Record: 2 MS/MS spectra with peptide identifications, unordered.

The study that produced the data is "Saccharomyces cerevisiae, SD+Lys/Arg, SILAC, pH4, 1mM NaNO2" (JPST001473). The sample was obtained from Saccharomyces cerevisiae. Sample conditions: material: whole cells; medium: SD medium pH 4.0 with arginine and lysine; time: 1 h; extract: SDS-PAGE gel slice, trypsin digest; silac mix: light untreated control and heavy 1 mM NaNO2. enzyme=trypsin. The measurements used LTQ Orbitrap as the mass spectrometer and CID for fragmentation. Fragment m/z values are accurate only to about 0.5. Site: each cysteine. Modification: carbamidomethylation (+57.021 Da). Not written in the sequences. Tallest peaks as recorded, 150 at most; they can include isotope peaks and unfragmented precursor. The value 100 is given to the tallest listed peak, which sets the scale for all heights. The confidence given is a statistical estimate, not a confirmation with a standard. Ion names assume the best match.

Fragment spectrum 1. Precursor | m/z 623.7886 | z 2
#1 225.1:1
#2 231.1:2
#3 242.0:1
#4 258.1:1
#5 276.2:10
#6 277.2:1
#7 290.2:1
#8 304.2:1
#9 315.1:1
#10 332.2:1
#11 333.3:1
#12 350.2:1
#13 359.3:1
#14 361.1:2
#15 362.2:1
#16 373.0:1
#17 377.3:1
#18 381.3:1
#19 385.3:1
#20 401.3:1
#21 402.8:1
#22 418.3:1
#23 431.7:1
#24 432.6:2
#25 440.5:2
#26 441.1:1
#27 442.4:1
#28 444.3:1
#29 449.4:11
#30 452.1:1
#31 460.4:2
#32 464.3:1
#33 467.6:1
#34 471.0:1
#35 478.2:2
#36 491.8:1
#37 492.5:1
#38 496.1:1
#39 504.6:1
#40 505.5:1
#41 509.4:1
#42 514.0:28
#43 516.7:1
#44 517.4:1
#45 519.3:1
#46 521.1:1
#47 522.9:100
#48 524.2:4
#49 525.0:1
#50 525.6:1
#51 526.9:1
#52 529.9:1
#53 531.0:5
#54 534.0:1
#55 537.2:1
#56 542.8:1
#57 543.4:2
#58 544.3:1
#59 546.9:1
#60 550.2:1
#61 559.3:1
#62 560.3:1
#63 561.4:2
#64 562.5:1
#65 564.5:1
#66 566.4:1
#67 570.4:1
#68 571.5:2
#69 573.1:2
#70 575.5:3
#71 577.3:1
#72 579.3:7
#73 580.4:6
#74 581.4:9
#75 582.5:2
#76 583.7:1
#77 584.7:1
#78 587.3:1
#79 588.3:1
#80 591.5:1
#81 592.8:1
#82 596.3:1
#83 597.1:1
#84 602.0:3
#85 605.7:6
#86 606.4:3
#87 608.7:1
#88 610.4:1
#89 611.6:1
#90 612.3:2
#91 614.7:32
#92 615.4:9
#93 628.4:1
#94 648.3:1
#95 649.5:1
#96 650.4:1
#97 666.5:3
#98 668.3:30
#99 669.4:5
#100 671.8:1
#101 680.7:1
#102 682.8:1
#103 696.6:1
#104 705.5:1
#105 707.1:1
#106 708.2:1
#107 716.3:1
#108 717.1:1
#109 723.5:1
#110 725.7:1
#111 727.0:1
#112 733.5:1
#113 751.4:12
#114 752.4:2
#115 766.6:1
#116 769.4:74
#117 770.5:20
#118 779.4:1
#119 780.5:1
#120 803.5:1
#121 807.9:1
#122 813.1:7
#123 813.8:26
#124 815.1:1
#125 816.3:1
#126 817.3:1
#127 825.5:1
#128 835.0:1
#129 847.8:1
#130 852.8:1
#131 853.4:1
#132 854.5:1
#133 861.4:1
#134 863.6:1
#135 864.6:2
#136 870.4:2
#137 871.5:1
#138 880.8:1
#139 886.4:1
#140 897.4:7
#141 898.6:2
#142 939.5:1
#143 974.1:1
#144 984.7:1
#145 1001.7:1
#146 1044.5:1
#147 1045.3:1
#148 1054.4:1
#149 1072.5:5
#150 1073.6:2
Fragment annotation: y_9++ (522.9), y_7 (769.4), precursor-H2O++ (614.7), y_6 (668.3), y_9-H2O++ (514.0), y_7 isotope (770.5), y_7-H2O (751.4), y_8++ (449.4), y_5 (581.4), b_5 (579.3), y_8 (897.4), b_10 (1072.5), y_6 isotope (669.4), y_4 (524.2), b_6 (666.5), b_10 isotope (1073.6), y_3 (361.1), b_4-H2O (460.4), b_5-H2O (561.4), y_5 isotope (582.5), y_8 isotope (898.6), b_5-H2O isotope (562.5), y_3 isotope (362.2)
Best candidate: SDFKTSGYADR
Match probability: 0.99
Calculated monoisotopic mass: 1245.5626 Da; Precursor error: +0.1 ppm; Protein: 1,3-beta-glucanosyltransferase GAS1 (GAS1, P22146); Organism: Saccharomyces cerevisiae; Order not shown by the fragments: S1-D2, A9-D10

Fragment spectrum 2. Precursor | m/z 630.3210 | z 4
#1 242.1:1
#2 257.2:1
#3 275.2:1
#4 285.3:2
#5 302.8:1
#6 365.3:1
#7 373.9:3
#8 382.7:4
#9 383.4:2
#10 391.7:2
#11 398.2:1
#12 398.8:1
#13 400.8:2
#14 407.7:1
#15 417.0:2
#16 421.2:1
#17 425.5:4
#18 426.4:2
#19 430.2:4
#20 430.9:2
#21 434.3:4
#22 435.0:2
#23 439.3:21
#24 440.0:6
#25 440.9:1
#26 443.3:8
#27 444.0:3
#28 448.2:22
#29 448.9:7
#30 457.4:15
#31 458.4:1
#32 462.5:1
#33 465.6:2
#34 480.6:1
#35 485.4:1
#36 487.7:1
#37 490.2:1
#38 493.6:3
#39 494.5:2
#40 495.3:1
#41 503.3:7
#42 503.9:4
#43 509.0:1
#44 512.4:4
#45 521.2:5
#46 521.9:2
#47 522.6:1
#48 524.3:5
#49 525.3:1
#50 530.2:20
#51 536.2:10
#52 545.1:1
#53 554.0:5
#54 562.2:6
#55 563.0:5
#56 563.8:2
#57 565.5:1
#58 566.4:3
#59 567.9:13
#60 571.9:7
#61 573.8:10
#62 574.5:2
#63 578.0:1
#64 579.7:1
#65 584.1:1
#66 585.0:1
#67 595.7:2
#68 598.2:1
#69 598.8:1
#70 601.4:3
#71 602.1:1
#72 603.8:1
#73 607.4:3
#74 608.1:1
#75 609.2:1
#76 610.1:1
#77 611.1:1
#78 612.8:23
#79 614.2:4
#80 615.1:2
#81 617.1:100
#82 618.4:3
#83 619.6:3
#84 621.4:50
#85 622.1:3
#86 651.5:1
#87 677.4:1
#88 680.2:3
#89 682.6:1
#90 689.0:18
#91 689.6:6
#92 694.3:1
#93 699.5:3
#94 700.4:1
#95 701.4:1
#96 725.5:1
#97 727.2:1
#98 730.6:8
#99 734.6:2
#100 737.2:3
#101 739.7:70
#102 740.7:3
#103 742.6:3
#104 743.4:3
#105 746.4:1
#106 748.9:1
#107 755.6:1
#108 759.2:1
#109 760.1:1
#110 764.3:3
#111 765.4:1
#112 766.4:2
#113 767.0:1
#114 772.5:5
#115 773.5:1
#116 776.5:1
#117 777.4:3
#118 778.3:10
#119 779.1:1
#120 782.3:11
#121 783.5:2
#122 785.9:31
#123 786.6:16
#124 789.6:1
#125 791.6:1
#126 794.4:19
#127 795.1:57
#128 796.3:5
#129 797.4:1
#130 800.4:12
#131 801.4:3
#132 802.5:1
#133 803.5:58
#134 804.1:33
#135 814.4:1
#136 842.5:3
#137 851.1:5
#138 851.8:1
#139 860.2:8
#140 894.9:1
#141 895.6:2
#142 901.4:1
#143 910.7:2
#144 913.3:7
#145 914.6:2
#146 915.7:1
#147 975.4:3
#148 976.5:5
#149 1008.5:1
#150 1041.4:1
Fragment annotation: y_13++ (739.7), y_14++ (803.5), y_14-H2O++ (794.4), y_12++ (689.0), b_9++ (457.4), b_8 (800.4), b_8-H2O (782.3), y_10++ or y_15+++ (573.8), y_14+++ (536.2), y_15++ (860.2), y_13-H2O++ (730.6), b_11++ (571.9), y_4 (503.3), b_9 (913.3), b_8 isotope (801.4), b_8-H2O isotope (783.5)
Best candidate: SVNHSSSTLQTDDISVDKTVEKK
Match probability: 0.95
Calculated monoisotopic mass: 2517.2558 Da; Precursor error: -0.4 ppm; Protein: Actin cytoskeleton-regulatory complex protein PAN1 (PAN1, P32521); Organism: Saccharomyces cerevisiae; Order not shown by the fragments: S1-T8, D12-T19, V20-K23